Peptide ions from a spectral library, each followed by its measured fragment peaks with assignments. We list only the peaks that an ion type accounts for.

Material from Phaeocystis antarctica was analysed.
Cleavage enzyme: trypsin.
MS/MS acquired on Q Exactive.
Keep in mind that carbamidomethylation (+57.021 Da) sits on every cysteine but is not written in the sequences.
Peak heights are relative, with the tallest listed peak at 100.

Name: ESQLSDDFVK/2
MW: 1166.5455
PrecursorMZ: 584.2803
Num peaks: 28
84.0448 39 imm E-H2O
84.0812 37 imm K-NH3
86.0968 100 imm L/I
88.0397 5 imm D
101.0712 69 imm Q
102.0553 27 a1
120.0808 52 imm F
129.1021 49 y1-H2O
130.0862 24 y1-NH3
147.1124 41 y1
173.1286 9 internal LS-CO
189.0866 12 a2
198.0868 7 internal SQ-H2O
199.0706 18 b2-H2O
201.1226 12 internal LS
203.0655 5 internal SD
216.0972 13 internal SQ
217.0814 5 b2
246.1801 15 y2
318.0935 14 internal SDD
327.1288 35 b3-H2O
393.2498 10 y3
465.1605 13 internal SDDF
508.2746 13 y4
623.2990 8 y5
710.3336 43 y6
823.4191 18 y7
934.4453 4 y8-NH3
ID confidence: 0.99

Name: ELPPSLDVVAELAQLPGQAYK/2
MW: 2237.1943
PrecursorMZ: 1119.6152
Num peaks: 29
183.1131 5 internal SL-H2O
200.1021 4 internal AQ
201.1233 4 internal SL
215.1392 13 a2
243.1341 13 b2
282.1446 12 internal PPS
283.1410 13 internal PGQ
300.1553 5 internal VAE
310.1765 7 y2
313.1874 4 internal LAQ
354.1764 13 internal PGQA
381.2143 6 y3
395.2297 5 internal LPPS
413.2022 6 internal PSLD
510.2559 41 internal PPSLD
609.3220 22 y11++
663.3461 100 y6
776.4256 17 y7
851.4427 5 b8
904.4873 5 y8
975.5302 18 y9
998.5416 89 y19++
1021.5749 6 b10
1088.5969 7 y10
1217.6367 14 y11
1288.6963 20 y12
1334.7114 7 b13
1387.7542 15 y13
1486.8077 7 y14
ID confidence: 0.90